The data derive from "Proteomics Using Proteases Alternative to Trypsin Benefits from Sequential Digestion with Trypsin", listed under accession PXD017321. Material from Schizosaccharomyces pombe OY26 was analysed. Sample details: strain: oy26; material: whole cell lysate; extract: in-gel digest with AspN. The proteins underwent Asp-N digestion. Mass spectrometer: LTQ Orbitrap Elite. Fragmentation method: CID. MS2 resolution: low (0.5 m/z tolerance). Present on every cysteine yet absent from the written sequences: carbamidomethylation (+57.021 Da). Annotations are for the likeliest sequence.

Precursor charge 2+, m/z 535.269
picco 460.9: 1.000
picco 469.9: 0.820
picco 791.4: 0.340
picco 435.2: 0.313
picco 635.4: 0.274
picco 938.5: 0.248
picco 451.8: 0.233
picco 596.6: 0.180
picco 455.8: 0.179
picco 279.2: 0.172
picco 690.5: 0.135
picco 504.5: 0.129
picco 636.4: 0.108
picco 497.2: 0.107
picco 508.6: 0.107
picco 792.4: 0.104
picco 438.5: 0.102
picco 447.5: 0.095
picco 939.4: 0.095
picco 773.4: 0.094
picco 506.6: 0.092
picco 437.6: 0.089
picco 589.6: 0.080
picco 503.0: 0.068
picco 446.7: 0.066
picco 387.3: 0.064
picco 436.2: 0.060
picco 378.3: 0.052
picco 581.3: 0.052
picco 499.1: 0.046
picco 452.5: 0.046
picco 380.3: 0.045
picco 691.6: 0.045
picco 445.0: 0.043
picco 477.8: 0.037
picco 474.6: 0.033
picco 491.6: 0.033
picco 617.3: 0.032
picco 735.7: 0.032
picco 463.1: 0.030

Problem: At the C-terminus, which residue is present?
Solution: L/I, that is, leucine or isoleucine.

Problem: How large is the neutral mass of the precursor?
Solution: That works out to 1068.523 Da: (m/z − 1.00728) × 2.

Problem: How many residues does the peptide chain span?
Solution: 9 residues.

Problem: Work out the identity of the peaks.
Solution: 279.2 -> y2, 380.3 -> y3, 635.4 -> y6, 477.8 -> y8++, 435.2 -> b3, 690.5 -> b6, 791.4 -> b7, 938.5 -> b8, 469.9 -> b8++, 617.3 -> y6-H2O, 773.4 -> b7-H2O, 460.9 -> b8-H2O++, 436.2 -> b3 13C, 636.4 -> y6 13C, 691.6 -> b6 13C, 792.4 -> b7 13C, 939.4 -> b8 13C

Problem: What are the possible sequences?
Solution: DRYPGTTFI (secure)

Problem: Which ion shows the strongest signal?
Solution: It is b8-H2O++ at m/z 460.9: the first 8 residues (DRYPGTTF), charge 2+ after loss of water.